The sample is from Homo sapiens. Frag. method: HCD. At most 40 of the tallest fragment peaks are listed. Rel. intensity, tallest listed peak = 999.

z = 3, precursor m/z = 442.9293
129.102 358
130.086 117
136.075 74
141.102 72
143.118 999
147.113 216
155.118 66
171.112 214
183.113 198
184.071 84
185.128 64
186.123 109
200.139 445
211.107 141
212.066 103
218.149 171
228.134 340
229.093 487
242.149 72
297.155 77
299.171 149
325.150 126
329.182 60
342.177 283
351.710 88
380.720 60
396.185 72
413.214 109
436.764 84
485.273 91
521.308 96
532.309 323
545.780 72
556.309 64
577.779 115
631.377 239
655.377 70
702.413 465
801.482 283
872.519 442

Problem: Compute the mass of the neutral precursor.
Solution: 1325.766 Da, from (m/z − 1.00728) × 3.

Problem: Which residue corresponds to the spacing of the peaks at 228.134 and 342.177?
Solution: The gap equals 114.043 and corresponds to asparagine (N), which has a residue mass of 114.043.

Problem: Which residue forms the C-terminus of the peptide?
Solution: K, lysine.

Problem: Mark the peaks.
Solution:
- 147.113: y1
- 218.149: y2
- 532.309: y5
- 631.377: y6
- 702.413: y7
- 351.710: y7^2+
- 801.482: y8
- 872.519: y9
- 436.764: y9^2+
- 228.134: b2
- 342.177: b3
- 129.102: y1-18
- 130.086: y1-17
- 329.182: y3-18
- 211.107: b2-17
- 325.150: b3-17
- 200.139: a2
- 143.118: int AV-28
- 171.112: int AV
- 185.128: int IA
- 186.123: int GK
- 229.093: int NN
- 242.149: int AVA
- 299.171: int NIA
- 413.214: int NNIA

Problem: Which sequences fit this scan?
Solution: INNIAVAVGKEAK 99%

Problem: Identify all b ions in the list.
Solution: b2 and b3.